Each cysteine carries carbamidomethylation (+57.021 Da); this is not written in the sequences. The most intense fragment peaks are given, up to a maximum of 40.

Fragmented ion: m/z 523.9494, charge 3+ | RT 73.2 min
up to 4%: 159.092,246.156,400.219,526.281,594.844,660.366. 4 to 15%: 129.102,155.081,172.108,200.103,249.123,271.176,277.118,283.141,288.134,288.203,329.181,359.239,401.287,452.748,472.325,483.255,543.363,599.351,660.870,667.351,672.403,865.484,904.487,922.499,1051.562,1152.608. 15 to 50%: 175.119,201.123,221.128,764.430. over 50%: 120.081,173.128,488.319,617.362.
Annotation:
175.119 → y1+
288.203 → y2+
401.287 → y3+
488.319 → y4+
617.362 → y5+
764.430 → y6+
865.484 → y7+
922.499 → y8+
201.123 → b2+
329.181 → b3+
400.219 → b4+
271.176 → y2-NH3+
599.351 → y5-H2O+
904.487 → y8-H2O+
452.748 → y8-H2O++
1051.562 → y9-H2O+
526.281 → y9-H2O++
1152.608 → y10-H2O+
483.255 → b5-H2O+
173.128 → a2+
172.108 → internal QA-CO
200.103 → internal QA
221.128 → internal TF-CO
249.123 → internal TF
277.118 → internal FE
120.081 → imm(F)
First choice: SLQATFGTFESILR - firm, 99%
Elemental formula: C71H112N18O22
Calculated monoisotopic mass: 1568.8199 Da
Error: +4.1 ppm
Bonds covered: 11 of 13
Taxon: Homo sapiens
Order not shown by the fragments: S1-L2, T5-F6

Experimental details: The material is from Homo sapiens. Sample details: strain: HCA2-hTert; material: primary fibroblasts; genotype: ATG5 knockout; treatment: heavy SILAC labeling (13C6 Arg, 13C6 Lys); time: 4 days of labeling; medium: SILAC MEM with 15% dialyzed FBS; setting: confluent quiescent culture; fraction: 7. Fragmentation used: HCD.